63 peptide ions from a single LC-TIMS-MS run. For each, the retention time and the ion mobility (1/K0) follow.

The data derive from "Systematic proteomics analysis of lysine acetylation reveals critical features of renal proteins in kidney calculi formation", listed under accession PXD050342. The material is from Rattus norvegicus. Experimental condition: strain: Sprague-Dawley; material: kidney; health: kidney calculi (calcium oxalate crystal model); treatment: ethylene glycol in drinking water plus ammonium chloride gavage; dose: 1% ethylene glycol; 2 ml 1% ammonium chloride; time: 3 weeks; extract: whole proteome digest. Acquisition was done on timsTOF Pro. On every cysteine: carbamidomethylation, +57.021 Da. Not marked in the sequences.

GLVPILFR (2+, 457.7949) RT 75.6 min; 1/K0 = 0.833
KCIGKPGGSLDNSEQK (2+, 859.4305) RT 7.8 min; 1/K0 = 1.084
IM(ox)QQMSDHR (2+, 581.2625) RT 6.6 min; 1/K0 = 0.906
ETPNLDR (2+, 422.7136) RT 10.4 min; 1/K0 = 0.782
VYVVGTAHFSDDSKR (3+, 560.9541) RT 23.0 min; 1/K0 = 0.880
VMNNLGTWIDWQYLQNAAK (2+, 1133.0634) RT 80.2 min; 1/K0 = 1.276
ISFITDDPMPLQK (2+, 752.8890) RT 66.1 min; 1/K0 = 1.039
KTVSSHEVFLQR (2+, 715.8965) RT 15.0 min; 1/K0 = 1.029
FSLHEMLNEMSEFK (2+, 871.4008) RT 79.1 min; 1/K0 = 1.134
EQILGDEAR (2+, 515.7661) RT 18.4 min; 1/K0 = 0.904
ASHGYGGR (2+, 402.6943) RT 4.9 min; 1/K0 = 0.772
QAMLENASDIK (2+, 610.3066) RT 26.5 min; 1/K0 = 0.930
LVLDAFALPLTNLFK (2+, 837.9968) RT 87.4 min; 1/K0 = 1.108
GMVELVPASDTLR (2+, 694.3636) RT 56.8 min; 1/K0 = 1.007
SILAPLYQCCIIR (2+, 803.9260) RT 72.6 min; 1/K0 = 1.079
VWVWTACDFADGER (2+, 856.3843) RT 71.4 min; 1/K0 = 1.103
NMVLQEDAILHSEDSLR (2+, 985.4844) RT 56.4 min; 1/K0 = 1.221
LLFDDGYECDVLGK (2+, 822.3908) RT 68.8 min; 1/K0 = 1.094
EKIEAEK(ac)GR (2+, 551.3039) RT 10.3 min; 1/K0 = 0.900
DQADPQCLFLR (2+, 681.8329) RT 55.2 min; 1/K0 = 0.985
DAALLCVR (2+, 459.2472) RT 37.2 min; 1/K0 = 0.833
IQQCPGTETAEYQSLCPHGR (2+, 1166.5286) RT 28.6 min; 1/K0 = 1.286
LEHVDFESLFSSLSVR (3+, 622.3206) RT 80.0 min; 1/K0 = 0.860
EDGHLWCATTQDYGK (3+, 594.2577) RT 30.9 min; 1/K0 = 0.847
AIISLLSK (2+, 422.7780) RT 53.7 min; 1/K0 = 0.795
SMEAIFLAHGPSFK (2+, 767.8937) RT 62.3 min; 1/K0 = 1.097
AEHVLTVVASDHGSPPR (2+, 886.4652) RT 21.9 min; 1/K0 = 1.214
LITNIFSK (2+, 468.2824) RT 51.7 min; 1/K0 = 0.832
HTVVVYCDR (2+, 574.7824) RT 12.5 min; 1/K0 = 0.917
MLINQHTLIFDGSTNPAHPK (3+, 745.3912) RT 48.9 min; 1/K0 = 1.017
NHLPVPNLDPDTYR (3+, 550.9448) RT 49.3 min; 1/K0 = 0.828
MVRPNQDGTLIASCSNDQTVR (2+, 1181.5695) RT 28.9 min; 1/K0 = 1.285
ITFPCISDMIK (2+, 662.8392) RT 78.0 min; 1/K0 = 0.983
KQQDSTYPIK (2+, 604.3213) RT 10.0 min; 1/K0 = 0.925
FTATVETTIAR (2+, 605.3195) RT 35.3 min; 1/K0 = 0.923
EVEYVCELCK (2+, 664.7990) RT 36.1 min; 1/K0 = 0.959
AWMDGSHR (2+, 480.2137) RT 11.1 min; 1/K0 = 0.834
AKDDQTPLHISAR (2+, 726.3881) RT 16.0 min; 1/K0 = 1.017
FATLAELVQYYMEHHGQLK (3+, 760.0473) RT 80.2 min; 1/K0 = 1.011
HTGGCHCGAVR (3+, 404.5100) RT 4.3 min; 1/K0 = 0.767
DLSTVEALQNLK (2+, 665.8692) RT 60.7 min; 1/K0 = 1.019
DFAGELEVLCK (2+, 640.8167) RT 67.3 min; 1/K0 = 0.937
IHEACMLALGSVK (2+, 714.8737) RT 41.6 min; 1/K0 = 1.046
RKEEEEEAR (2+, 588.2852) RT 4.0 min; 1/K0 = 0.905
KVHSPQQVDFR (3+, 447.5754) RT 11.1 min; 1/K0 = 0.774
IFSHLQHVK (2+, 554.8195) RT 11.2 min; 1/K0 = 0.939
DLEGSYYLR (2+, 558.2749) RT 41.2 min; 1/K0 = 0.927
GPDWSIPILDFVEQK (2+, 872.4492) RT 83.6 min; 1/K0 = 1.108
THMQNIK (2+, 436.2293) RT 6.4 min; 1/K0 = 0.825
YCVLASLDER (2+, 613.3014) RT 48.5 min; 1/K0 = 0.945
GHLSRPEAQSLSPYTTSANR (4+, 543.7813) RT 21.5 min; 1/K0 = 0.910
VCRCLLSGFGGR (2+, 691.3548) RT 41.4 min; 1/K0 = 1.007
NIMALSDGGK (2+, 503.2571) RT 28.5 min; 1/K0 = 0.848
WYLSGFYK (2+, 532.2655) RT 62.9 min; 1/K0 = 0.879
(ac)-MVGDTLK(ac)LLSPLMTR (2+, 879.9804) RT 81.9 min; 1/K0 = 1.129
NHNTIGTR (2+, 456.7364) RT 6.4 min; 1/K0 = 0.836
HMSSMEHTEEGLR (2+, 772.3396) RT 9.9 min; 1/K0 = 1.053
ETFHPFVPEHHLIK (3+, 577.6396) RT 34.2 min; 1/K0 = 0.852
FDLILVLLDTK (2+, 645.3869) RT 84.9 min; 1/K0 = 0.965
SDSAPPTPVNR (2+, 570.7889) RT 12.1 min; 1/K0 = 0.872
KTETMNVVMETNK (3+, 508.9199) RT 20.8 min; 1/K0 = 0.801
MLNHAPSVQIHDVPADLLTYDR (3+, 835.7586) RT 61.5 min; 1/K0 = 1.007
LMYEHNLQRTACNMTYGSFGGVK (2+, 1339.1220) RT 53.2 min; 1/K0 = 1.361